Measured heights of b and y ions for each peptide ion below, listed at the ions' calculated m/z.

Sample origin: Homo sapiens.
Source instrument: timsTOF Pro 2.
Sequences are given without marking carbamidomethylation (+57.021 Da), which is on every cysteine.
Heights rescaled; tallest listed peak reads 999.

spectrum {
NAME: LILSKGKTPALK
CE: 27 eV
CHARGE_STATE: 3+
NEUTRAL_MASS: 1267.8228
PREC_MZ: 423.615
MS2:
1042.66 [243] [y10]
1009.64 [248] [b10]
929.58 [316] [y9]
842.55 [414] [y8]
841.55 [202] [b8]
714.45 [813] [y7]
657.43 [440] [y6]
578.38 [414] [y11++]
555.39 [450] [b5]
529.33 [368] [y5]
521.83 [632] [y10++]
465.29 [999] [y9++]
428.29 [813] [y4]
421.78 [844] [y8++]
260.20 [300] [y2]
}

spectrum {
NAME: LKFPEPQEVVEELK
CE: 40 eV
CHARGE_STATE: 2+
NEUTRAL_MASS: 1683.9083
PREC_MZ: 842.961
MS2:
1443.74 [261] [y12]
1296.68 [238] [b11]
1296.67 [229] [y11]
1070.57 [101] [y9]
969.50 [330] [b8]
845.46 [344] [y7]
615.35 [348] [b5]
389.25 [999] [b3]
260.20 [449] [y2]
}

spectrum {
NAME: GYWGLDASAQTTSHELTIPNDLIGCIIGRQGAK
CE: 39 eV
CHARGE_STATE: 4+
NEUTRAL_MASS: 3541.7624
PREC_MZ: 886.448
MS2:
1247.66 [360] [y23++]
1172.66 [417] [y11]
1146.61 [427] [y21++]
1059.57 [283] [y10]
1002.55 [46] [y9]
970.04 [474] [y18++]
862.98 [566] [y16++]
850.37 [155] [b8]
806.44 [999] [y15++]
763.34 [288] [b7]
729.44 [340] [y7]
692.30 [773] [b6]
577.28 [937] [b5]
530.29 [757] [y10++]
464.19 [999] [b4]
407.17 [675] [b3]
}

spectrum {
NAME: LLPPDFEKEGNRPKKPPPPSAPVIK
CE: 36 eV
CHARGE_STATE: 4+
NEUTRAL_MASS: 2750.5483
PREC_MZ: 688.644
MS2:
970.58 [674] [y18++]
905.55 [206] [y9]
811.44 [666] [b14++]
808.49 [706] [y8]
711.44 [476] [y7]
698.86 [999] [b12++]
535.28 [721] [b9++]
501.80 [753] [y10++]
456.32 [404] [y4]
404.75 [880] [y8++]
}

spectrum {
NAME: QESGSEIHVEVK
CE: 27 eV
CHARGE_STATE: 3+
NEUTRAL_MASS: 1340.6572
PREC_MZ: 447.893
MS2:
997.53 [256] [y9]
853.48 [345] [y7]
724.44 [93] [y6]
611.35 [853] [y5]
542.79 [999] [y10++]
499.27 [376] [y9++]
489.19 [314] [b5]
474.29 [398] [y4]
470.76 [234] [y8++]
434.69 [517] [b8++]
427.24 [597] [y7++]
375.22 [424] [y3]
306.18 [619] [y5++]
}

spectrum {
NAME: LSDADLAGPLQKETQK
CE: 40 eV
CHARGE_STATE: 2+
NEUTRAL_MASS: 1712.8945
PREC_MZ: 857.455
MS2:
1212.69 [690] [y11]
1099.61 [424] [y10]
1028.57 [521] [y9]
971.55 [513] [y8]
953.49 [619] [b10]
743.36 [681] [b8]
686.34 [973] [b7]
633.36 [610] [y5]
615.30 [999] [b6]
505.26 [760] [y4]
502.21 [893] [b5]
387.19 [707] [b4]
316.15 [734] [b3]
147.11 [80] [y1]
}

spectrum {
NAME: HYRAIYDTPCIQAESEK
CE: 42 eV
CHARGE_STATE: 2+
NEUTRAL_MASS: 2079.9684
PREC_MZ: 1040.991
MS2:
1162.54 [822] [y10]
1061.49 [564] [y9]
919.44 [177] [b7]
804.42 [362] [b6]
691.33 [435] [y6]
563.27 [516] [y5]
363.19 [999] [y3]
}

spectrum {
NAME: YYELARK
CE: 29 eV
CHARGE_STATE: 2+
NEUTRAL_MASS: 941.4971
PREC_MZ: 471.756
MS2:
779.44 [603] [y6]
616.38 [999] [y5]
487.34 [389] [y4]
456.18 [367] [b3]
374.25 [254] [y3]
327.13 [472] [b2]
}

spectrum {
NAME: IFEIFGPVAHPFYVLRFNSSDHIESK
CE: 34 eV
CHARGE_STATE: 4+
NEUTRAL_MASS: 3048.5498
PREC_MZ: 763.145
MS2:
1330.68 [454] [y23++]
1274.14 [500] [y22++]
1200.61 [568] [y21++]
1163.53 [310] [y10]
1074.04 [620] [y18++]
1038.52 [636] [y17++]
969.99 [628] [y16++]
921.46 [711] [y15++]
847.93 [643] [y14++]
707.38 [371] [b6]
650.35 [833] [b5]
503.29 [500] [b4]
476.27 [818] [y4]
390.20 [840] [b3]
261.16 [999] [b2]
}

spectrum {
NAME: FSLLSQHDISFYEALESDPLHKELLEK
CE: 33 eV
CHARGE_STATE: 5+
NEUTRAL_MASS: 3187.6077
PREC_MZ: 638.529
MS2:
1638.78 [120] [b14]
1438.70 [201] [b12]
1437.76 [67] [y12]
1308.72 [134] [y11]
1275.64 [189] [b11]
1221.68 [134] [y10]
1215.58 [141] [b21++]
1128.57 [160] [b10]
1106.66 [136] [y9]
1041.54 [308] [b9]
1009.60 [220] [y8]
928.45 [208] [b8]
896.52 [143] [y7]
876.44 [45] [b15++]
875.96 [222] [y15++]
811.44 [390] [y14++]
784.38 [29] [b13++]
775.92 [394] [y13++]
759.46 [347] [y6]
719.85 [258] [b12++]
719.38 [999] [y12++]
654.86 [315] [y11++]
638.32 [24] [b11++]
631.37 [194] [y5]
611.35 [244] [y10++]
564.79 [280] [b10++]
553.83 [272] [y9++]
548.31 [175] [b5]
521.27 [291] [b9++]
502.32 [196] [y4]
461.28 [327] [b4]
448.76 [301] [y7++]
389.24 [253] [y3]
380.23 [220] [y6++]
348.19 [272] [b3]
235.11 [303] [b2]
}

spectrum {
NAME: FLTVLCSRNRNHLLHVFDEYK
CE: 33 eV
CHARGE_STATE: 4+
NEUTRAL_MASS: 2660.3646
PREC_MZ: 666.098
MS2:
1050.53 [328] [y8]
937.44 [528] [y7]
931.50 [999] [b15++]
862.97 [464] [b14++]
800.38 [457] [y6]
701.31 [614] [y5]
461.28 [585] [b4]
362.21 [464] [b3]
310.18 [778] [y2]
261.16 [549] [b2]
}

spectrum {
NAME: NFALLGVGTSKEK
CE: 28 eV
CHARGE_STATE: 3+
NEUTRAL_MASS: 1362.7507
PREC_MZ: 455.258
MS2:
1102.65 [621] [y11]
1031.61 [637] [y10]
918.53 [637] [y9]
805.44 [999] [y8]
772.44 [740] [b8]
748.42 [348] [y7]
649.35 [762] [y6]
592.33 [629] [y5]
516.31 [866] [y10++]
404.25 [496] [y3]
}